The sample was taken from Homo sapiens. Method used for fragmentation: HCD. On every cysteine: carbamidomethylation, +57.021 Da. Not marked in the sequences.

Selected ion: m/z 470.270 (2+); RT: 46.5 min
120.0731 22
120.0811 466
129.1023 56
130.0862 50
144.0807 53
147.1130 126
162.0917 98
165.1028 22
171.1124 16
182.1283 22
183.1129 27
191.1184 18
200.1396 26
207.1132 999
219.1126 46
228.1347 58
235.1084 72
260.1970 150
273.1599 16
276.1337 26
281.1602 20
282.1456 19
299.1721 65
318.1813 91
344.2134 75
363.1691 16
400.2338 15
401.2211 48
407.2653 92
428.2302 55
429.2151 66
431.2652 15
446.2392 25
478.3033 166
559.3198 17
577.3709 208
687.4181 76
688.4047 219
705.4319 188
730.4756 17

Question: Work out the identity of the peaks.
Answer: 147.1130 is y1 +K | 260.1970 is y2 +L | 407.2653 is y3 +F | 478.3033 is y4 +A | 577.3709 is y5 +V | 705.4319 is y6 +Q | 235.1084 is b2 +SF | 363.1691 is b3 +Q | 129.1023 is y1-H2O | 130.0862 is y1-NH3 | 688.4047 is y6-NH3 | 207.1132 is a2 | 171.1124 is VA internal | 191.1184 is AF-CO internal | 200.1396 is QV-CO internal | 219.1126 is AF internal | 228.1347 is QV internal | 276.1337 is FQ internal | 299.1721 is QVA internal | 318.1813 is VAF internal | 431.2652 is VAFL internal | 446.2392 is FQVA internal | 120.0811 is F immonium

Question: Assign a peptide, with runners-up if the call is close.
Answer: SFQVAFLK
Posterior probability: 99%

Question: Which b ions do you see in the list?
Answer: b2 and b3.